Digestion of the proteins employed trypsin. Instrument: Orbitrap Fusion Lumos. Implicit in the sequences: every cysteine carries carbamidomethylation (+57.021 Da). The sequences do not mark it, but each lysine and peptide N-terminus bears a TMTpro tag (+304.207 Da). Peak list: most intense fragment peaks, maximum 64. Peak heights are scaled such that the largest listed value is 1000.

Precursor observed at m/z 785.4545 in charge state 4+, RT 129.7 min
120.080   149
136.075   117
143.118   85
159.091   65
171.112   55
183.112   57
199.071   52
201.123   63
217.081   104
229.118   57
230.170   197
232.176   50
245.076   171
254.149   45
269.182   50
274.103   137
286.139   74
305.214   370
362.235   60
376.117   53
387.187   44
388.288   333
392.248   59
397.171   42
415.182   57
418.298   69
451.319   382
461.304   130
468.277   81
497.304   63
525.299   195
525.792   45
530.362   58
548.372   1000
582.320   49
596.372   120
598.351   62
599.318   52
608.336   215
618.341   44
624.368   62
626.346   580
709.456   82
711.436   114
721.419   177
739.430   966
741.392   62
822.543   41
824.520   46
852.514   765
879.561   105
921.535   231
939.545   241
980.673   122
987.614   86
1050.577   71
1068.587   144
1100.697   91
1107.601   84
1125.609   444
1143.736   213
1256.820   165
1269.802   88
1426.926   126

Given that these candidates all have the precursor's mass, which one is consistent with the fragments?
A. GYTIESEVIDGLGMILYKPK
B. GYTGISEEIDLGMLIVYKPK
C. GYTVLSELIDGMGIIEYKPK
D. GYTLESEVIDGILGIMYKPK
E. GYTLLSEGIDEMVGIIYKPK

E
b and y ions matched in the spectrum: 9 for A, 7 for B, 7 for C, 8 for D and 14 for E.

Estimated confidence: 99%
Marked peaks:
- 136.075: Y immonium
- 143.118: internal-GI-CO
- 171.112: internal-GI
- 183.112: internal-LS-H2O
- 199.071: internal-SE-H2O
- 201.123: internal-LS
- 217.081: internal-SE
- 229.118: internal-ID
- 245.076: internal-DE
- 274.103: internal-SEG
- 286.139: internal-GID
- 305.214: intact tag
- 362.235: b1+
- 376.117: internal-DEM
- 387.187: internal-LSEG
- 415.182: internal-EGID
- 451.319: y1+
- 497.304: a2+
- 525.299: b2+
- 530.362: y2-H2O+
- 548.372: y2+
- 596.372: internal-YK
- 598.351: a3+
- 608.336: b3-H2O+
- 626.346: b3+
- 709.456: internal-IYK
- 711.436: a4+
- 721.419: b4-H2O+
- 739.430: b4+
- 822.543: internal-IIYK
- 824.520: a5+
- 852.514: b5+
- 921.535: b6-H2O+
- 939.545: b6+
- 980.673: y3+
- 1050.577: b7-H2O+
- 1068.587: b7+
- 1107.601: b8-H2O+
- 1125.609: b8+
- 1143.736: y4+
- 1256.820: y5+
- 1426.926: y7+